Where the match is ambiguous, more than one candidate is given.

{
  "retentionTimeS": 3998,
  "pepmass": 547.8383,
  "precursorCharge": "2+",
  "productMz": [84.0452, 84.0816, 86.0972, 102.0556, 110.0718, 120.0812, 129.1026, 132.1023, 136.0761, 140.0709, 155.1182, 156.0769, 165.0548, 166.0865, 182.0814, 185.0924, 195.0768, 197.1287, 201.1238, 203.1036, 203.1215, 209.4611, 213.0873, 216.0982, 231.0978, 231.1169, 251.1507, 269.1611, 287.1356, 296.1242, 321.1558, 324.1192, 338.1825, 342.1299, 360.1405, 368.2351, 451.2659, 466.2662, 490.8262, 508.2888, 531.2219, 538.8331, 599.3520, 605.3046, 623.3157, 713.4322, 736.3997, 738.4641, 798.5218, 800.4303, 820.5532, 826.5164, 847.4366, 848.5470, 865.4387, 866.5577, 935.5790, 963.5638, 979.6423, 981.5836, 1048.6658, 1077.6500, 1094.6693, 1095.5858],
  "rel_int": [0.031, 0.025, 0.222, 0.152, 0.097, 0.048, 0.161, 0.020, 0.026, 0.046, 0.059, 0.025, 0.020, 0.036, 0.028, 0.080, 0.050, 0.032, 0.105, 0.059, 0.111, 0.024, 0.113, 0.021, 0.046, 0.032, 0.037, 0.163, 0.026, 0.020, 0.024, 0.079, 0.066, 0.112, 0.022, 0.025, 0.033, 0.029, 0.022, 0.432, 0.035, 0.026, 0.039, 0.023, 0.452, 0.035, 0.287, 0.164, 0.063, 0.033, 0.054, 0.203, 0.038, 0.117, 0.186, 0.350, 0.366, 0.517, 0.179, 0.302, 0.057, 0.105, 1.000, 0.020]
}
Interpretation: DLKSRIIHL
ID confidence: very strong
Alternatives: none found
Theoretical neutral mass: 1093.6608 Da
Matched intensity: 38%
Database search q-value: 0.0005
Protein match: Cingulin-like protein 1 (CGNL1, Q0VF96)
Location: 1128-1136
Order taken from the database: S4-I6
Assignments: 84.0816 [imm(K-17)]; 86.0972 [imm(L/I)]; 110.0718 [imm(H)]; 132.1023 [y1]; 201.1238 [a2]; 251.1507 [y2-18]; 269.1611 [y2]; 538.8331 [prec-18^2+]; 713.4322 [b6]; 738.4641 [y6]; 798.5218 [a7]; 826.5164 [b7]; 848.5470 [y7-18]; 866.5577 [y7]; 979.6423 [y8]; 1094.6693 [prec]
Probable second peptide in the scan: ETELDGLRY, 2+, precursor 548.27. Ions: 182.0814 [y1]; 231.0978 [b2]; 338.1825 [y2]; 360.1405 [b3]; 451.2659 [y3]; 508.2888 [y4]; 623.3157 [y5]; 736.3997 [y6]; 865.4387 [y7]

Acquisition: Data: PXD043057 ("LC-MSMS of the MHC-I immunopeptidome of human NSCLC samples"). The sample material stems from Homo sapiens. Recorded for this sample: material: lung tumor tissue; clinical group: non-small cell lung carcinoma; extract: MHC class I immunoprecipitation (W6/32), eluted peptides. The peptides went into the measurement without being digested by a protease. The data come from orbitrap.